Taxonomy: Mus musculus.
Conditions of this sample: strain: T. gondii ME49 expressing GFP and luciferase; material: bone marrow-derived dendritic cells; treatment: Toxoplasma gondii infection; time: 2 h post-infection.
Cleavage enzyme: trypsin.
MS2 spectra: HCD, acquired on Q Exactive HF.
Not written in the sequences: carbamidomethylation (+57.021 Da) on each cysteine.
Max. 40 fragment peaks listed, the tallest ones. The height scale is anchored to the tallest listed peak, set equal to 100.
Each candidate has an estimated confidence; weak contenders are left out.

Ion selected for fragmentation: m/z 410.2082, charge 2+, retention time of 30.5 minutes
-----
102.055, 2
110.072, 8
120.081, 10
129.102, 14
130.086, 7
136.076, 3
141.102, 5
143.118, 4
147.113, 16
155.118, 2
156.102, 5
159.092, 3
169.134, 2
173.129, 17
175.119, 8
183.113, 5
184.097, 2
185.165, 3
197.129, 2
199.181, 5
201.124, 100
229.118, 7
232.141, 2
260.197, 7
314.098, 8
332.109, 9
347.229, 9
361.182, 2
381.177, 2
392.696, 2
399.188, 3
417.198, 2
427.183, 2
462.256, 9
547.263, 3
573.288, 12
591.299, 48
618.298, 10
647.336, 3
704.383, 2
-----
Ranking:
  DIEDSIK: 99%
Elemental formula: C34H58N8O15; Theoretical neutral mass: 818.4022 Da; Error: -0.4 ppm; Intensity explained: 69%; Neutral mass: 818.402 Da; Residues the ladder does not order: none
Fragment assignments:
-----
102.055, 2 <imm(E)>
110.072, 8 <n/a>
120.081, 10 <n/a>
129.102, 14 <y1-H2O>
130.086, 7 <y1-NH3>
136.076, 3 <n/a>
141.102, 5 <n/a>
143.118, 4 <n/a>
147.113, 16 <y1>
155.118, 2 <n/a>
156.102, 5 <n/a>
159.092, 3 <n/a>
169.134, 2 <n/a>
173.129, 17 <n/a>
175.119, 8 <n/a>
183.113, 5 <n/a>
184.097, 2 <n/a>
185.165, 3 <n/a>
197.129, 2 <n/a>
199.181, 5 <n/a>
201.124, 100 <a2>
229.118, 7 <b2>
232.141, 2 <n/a>
260.197, 7 <y2>
314.098, 8 <int. EDS-H2O>
332.109, 9 <int. EDS>
347.229, 9 <y3>
361.182, 2 <n/a>
381.177, 2 <n/a>
392.696, 2 <n/a>
399.188, 3 <n/a>
417.198, 2 <n/a>
427.183, 2 <n/a>
462.256, 9 <y4>
547.263, 3 <n/a>
573.288, 12 <y5-H2O>
591.299, 48 <y5>
618.298, 10 <n/a>
647.336, 3 <n/a>
704.383, 2 <y6>
-----